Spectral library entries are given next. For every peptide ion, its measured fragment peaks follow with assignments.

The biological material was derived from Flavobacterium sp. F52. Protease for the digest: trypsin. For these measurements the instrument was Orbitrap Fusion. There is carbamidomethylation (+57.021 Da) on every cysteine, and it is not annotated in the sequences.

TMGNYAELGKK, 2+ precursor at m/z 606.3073
• 157.101 — 3
• 205.101 — 5 "a2"
• 212.103 — 3
• 251.153 — 3
• 290.111 — 4 "b3"
• 299.207 — 5 "int LGK"
• 300.155 — 3 "int ELG"
• 303.112 — 4 "int MGN"
• 304.131 — 3
• 332.230 — 13 "y3"
• 359.138 — 8
• 362.673 — 3
• 404.169 — 4
• 406.173 — 4 "int GNYA"
• 409.196 — 3
• 445.312 — 24 "y4"
• 446.334 — 3
• 447.221 — 3
• 455.185 — 3
• 472.249 — 3
• 482.248 — 4
• 485.791 — 4
• 490.264 — 10 "y9^2"
• 505.272 — 4
• 506.265 — 3
• 533.725 — 3
• 535.213 — 4
• 542.279 — 3
• 543.289 — 3
• 548.818 — 3
• 551.241 — 3
• 555.782 — 18 "y10^2"
• 562.291 — 3
• 568.277 — 3
• 570.836 — 3
• 574.356 — 14 "y5"
• 577.288 — 3
• 579.776 — 4
• 583.160 — 3
• 583.301 — 3
• 583.762 — 3
• 585.792 — 4
• 592.833 — 3
• 594.249 — 4
• 597.298 — 16 "prec-H2O^2"
• 597.805 — 18 "prec-H2O^2 iso1"
• 627.380 — 7 "y6-H2O"
• 645.391 — 31 "y6"
• 648.297 — 4
• 711.374 — 3
• 723.339 — 3
• 799.436 — 6
• 808.453 — 27 "y7"
• 816.435 — 3
• 818.428 — 3
• 922.485 — 5 "y8"
• 922.531 — 3
• 935.466 — 5
• 946.458 — 5
• 962.491 — 10 "y9-NH3"
• 979.520 — 100 "y9"
• 990.488 — 3
• 1110.555 — 3 "y10"
• 1111.547 — 3
P(correct): 0.99

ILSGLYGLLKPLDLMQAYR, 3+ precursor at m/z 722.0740
• 199.186 — 3
• 227.178 — 7 "b2"
• 314.204 — 4 "b3"
• 371.230 — 8 "b4"
• 443.206 — 3
• 446.267 — 4
• 447.267 — 5
• 456.318 — 4
• 464.749 — 3
• 486.310 — 3
• 489.268 — 5
• 504.766 — 3
• 534.291 — 4
• 535.288 — 3
• 540.263 — 3
• 547.318 — 3
• 548.326 — 3
• 553.784 — 6 "y9^2"
• 587.358 — 3
• 591.313 — 13
• 609.317 — 6 "y10-NH3^2"
• 612.388 — 3
• 617.328 — 3
• 617.832 — 19 "y10^2"
• 647.380 — 4 "b6"
• 659.372 — 6
• 660.328 — 4
• 674.374 — 6 "y11^2"
• 676.402 — 5 "a7"
• 678.351 — 4
• 678.370 — 3
• 678.712 — 5
• 681.342 — 3
• 684.375 — 4
• 685.829 — 3
• 694.382 — 9
• 704.397 — 10 "b7"
• 713.907 — 3
• 716.074 — 4 "prec-H2O^3"
• 716.409 — 11 "prec-NH3^3"
• 730.913 — 4 "y12^2"
• 759.427 — 15 "y13^2"
• 759.926 — 16 "y13^2 iso1"
• 781.403 — 9 "y6"
• 797.450 — 3
• 798.461 — 11
• 840.959 — 28 "y14^2"
• 842.486 — 3
• 884.532 — 4
• 896.423 — 4 "y7"
• 897.501 — 3 "y15^2"
• 897.999 — 7
• 901.476 — 3
• 902.489 — 4
• 926.009 — 17 "y16^2"
• 928.491 — 6
• 960.533 — 3 "y17-H2O^2"
• 969.526 — 75 "y17^2"
• 970.028 — 100 "y17^2 iso1"
• 1026.071 — 13 "y18^2"
• 1026.622 — 4
• 1037.499 — 4
• 1106.577 — 14 "y9"
• 1235.659 — 4
P(correct): 0.99

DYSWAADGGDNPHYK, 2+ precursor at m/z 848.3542
• 275.121 — 3
• 310.180 — 9 "y2"
• 345.154 — 3 "int SWA"
• 365.192 — 5
• 366.130 — 10 "b3"
• 447.237 — 4 "y3"
• 506.186 — 5
• 508.207 — 3
• 524.210 — 3
• 525.215 — 3
• 531.219 — 3
• 531.224 — 3
• 534.195 — 11 "b4-H2O"
• 537.239 — 3 "y10^2"
• 544.286 — 14 "y4"
• 553.209 — 3
• 572.755 — 5 "y11^2"
• 579.226 — 3
• 595.247 — 7 "a5"
• 603.271 — 3
• 605.235 — 11 "b5-H2O"
• 623.245 — 21 "b5"
• 625.294 — 3
• 657.275 — 4 "y12-NH3^2"
• 658.335 — 4 "y5"
• 659.329 — 3
• 665.788 — 15 "y12^2"
• 667.309 — 3
• 684.312 — 3
• 694.287 — 4 "b6"
• 695.280 — 3
• 699.325 — 3
• 704.320 — 3
• 709.306 — 17 "y13^2"
• 790.852 — 3 "y14^2"
• 793.323 — 7
• 809.304 — 3 "b7"
• 810.293 — 3
• 812.337 — 4
• 818.373 — 3
• 822.450 — 3
• 830.365 — 3 "y7"
• 830.837 — 4
• 831.441 — 3
• 832.410 — 3
• 832.843 — 3
• 839.347 — 5 "prec-H2O^2"
• 839.410 — 4
• 840.854 — 5
• 840.906 — 3
• 841.351 — 12
• 841.870 — 7
• 850.371 — 100
• 850.429 — 88
• 850.493 — 3
• 850.911 — 8
• 887.398 — 22 "y8"
• 1002.427 — 8 "y9"
• 1003.434 — 10
• 1004.418 — 4
• 1073.464 — 28 "y10"
• 1074.452 — 8
• 1074.503 — 3
• 1144.505 — 12 "y11"
P(correct): 0.99

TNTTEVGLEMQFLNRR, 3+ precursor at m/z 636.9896
• 216.100 — 7 "b2"
• 271.142 — 3
• 317.149 — 5
• 355.164 — 3
• 357.143 — 3
• 383.157 — 5
• 400.180 — 4 "b4-H2O"
• 468.163 — 3
• 475.197 — 3
• 482.760 — 9 "y7^2"
• 494.193 — 3
• 547.252 — 3
• 547.277 — 4 "y8^2"
• 548.281 — 5
• 553.281 — 5
• 559.286 — 6
• 559.952 — 5
• 565.742 — 3
• 577.810 — 3
• 582.299 — 3
• 582.635 — 4
• 582.966 — 6
• 584.632 — 7
• 585.300 — 9
• 585.966 — 3
• 586.614 — 4
• 591.299 — 9
• 591.968 — 6
• 597.302 — 10
• 603.822 — 3 "y9^2"
• 604.630 — 4
• 610.642 — 6
• 610.968 — 13
• 613.650 — 4
• 616.302 — 3
• 619.312 — 5
• 624.986 — 8
• 625.314 — 17
• 630.990 — 20 "prec-H2O^3"
• 631.319 — 31 "prec-NH3^3"
• 632.333 — 84 "y10^2"
• 638.658 — 9
• 638.738 — 3
• 650.348 — 3
• 681.867 — 59 "y11^2"
• 714.368 — 3
• 733.997 — 5
• 734.888 — 3
• 737.376 — 7 "y12-H2O^2"
• 746.390 — 72 "y12^2"
• 748.409 — 4
• 779.918 — 8
• 788.401 — 3 "y13-NH3^2"
• 796.911 — 79 "y13^2"
• 824.442 — 3
• 830.417 — 3
• 838.436 — 7 "y14-H2O^2"
• 839.419 — 3
• 847.437 — 100 "y14^2"
• 852.927 — 4
• 855.452 — 5
• 888.439 — 6
• 895.947 — 9 "y15-NH3^2"
• 904.465 — 11 "y15^2"
P(correct): 0.99